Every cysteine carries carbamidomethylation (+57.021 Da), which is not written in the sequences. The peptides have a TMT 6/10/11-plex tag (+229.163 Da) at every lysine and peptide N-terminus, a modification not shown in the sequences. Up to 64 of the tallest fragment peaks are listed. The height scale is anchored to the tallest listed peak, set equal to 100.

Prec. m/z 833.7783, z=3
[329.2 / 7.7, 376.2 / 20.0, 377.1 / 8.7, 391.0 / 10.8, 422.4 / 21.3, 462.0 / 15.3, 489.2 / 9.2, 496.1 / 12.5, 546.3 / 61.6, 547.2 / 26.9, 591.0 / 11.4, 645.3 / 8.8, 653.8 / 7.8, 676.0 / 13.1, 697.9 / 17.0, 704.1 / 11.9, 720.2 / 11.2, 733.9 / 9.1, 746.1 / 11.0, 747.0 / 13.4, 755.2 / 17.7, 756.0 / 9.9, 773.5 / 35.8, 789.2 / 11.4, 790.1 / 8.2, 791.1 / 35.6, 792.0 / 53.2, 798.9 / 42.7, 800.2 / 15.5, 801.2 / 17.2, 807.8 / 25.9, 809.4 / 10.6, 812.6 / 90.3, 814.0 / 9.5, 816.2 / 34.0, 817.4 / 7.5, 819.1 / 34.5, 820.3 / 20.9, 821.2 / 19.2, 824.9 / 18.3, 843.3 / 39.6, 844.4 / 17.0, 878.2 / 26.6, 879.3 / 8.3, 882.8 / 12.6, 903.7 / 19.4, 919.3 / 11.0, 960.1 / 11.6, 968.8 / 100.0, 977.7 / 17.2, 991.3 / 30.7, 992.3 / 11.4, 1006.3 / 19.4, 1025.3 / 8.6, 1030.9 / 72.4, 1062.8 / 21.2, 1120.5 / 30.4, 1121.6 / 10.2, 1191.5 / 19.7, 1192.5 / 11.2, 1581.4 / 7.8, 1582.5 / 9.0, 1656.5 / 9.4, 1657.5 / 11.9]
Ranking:
- VLFMSSEENQDFPTVGLK - fairly high
Modified residues: only the fixed ones | Formula: C107[13C]8H181N23[15N]2O34S | Calculated monoisotopic mass: 2498.3133 Da | Protein match: Glycoprotein-N-acetylgalactosamine 3-beta-galactosyltransferase 1 (C1galt1, Q9JJ06) | Position in protein: 118-135 | Taxon: Mus musculus | Precursor neutral mass: 2498.313 Da
Ions assigned: 329.2 (b1) | 376.2 (y1) | 422.4 (y6^2) | 489.2 (y2) | 496.1 (y7^2) | 546.3 (y3) | 547.2 (y3 isotope) | 645.3 (y4) | 697.9 (b10^2) | 720.2 (b4) | 755.2 (b11^2) | 843.3 (y6) | 844.4 (y6 isotope) | 968.8 (b15-H2O^2) | 977.7 (b15^2) | 1006.3 (b16^2) | 1062.8 (b17^2)

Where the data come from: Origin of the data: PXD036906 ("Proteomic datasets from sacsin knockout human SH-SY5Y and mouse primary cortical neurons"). Sample source (organism): Mus musculus. Digested with trypsin. Fragmentation used: CID. MS2 resolution: low (0.5 m/z tolerance).